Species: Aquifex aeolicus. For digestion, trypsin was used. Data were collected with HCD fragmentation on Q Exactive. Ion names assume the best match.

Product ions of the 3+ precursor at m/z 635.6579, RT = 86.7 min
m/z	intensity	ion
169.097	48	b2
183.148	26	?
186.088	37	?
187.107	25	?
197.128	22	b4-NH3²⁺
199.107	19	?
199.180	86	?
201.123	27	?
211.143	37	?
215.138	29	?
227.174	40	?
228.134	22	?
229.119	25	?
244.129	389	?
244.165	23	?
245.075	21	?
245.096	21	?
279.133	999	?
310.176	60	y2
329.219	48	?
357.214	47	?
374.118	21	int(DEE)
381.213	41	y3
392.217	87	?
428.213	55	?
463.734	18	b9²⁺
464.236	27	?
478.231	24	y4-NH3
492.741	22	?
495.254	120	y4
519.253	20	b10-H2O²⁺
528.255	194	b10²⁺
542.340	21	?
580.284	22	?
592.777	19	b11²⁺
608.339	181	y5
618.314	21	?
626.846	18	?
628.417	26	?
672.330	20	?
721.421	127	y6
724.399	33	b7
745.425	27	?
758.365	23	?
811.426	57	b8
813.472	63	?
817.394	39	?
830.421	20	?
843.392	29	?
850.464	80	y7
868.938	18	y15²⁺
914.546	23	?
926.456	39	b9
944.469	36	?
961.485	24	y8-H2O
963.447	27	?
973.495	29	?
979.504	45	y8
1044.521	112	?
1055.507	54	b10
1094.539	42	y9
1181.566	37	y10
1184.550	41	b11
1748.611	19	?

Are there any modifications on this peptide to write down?
The answer is no.

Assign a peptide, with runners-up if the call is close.
APLKENASDEEIINAYK - very high, 99%